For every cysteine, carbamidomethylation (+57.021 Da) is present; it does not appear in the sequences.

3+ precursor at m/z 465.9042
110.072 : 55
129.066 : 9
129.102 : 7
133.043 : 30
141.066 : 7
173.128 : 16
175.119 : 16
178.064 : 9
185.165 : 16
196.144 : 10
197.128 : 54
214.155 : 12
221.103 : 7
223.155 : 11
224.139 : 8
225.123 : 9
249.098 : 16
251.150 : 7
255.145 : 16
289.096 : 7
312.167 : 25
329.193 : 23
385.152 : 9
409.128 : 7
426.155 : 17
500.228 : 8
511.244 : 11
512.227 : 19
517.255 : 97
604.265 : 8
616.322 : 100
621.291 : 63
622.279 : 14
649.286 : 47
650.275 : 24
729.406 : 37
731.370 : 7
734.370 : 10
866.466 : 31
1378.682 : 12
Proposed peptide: QLCQHIVGMGPR (99%)
PTMs: only the fixed ones
Elemental formula: C58H98N20O16S2
Backbone bonds with an ion: 6 of 11
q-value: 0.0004
Observed mass: 1394.691 Da
Order taken from the database: Q1-Q4, G8-M9, G10-P11
Peak assignments:
175.119 y1
329.193 y3
517.255 y5
616.322 y6
729.406 y7
866.466 y8
255.145 y2-17
312.167 y3-17
500.228 y5-17
224.139 b2-18
225.123 b2-17
385.152 b3-17
512.227 b4-18
649.286 b5-18
650.275 b5-17
214.155 a2
223.155 int. HI-28
251.150 int. HI
289.096 int. CQ
426.155 int. CQH
110.072 immonium H
133.043 immonium C(cam)

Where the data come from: Species in the dataset: Spodoptera frugiperda and Trichoplusia ni. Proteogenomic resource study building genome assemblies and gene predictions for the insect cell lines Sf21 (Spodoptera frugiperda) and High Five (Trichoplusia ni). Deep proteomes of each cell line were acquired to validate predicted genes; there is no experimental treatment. Sample conditions: strain: Sf21; material: cells; extract: tryptic peptides, high pH reversed-phase prefractionated; method: MaxQuant Andromeda peak list, HCD FTMS. Cleaved with trypsin. Fragment peaks have been charge-reduced to 1+ wherever their charge could be determined.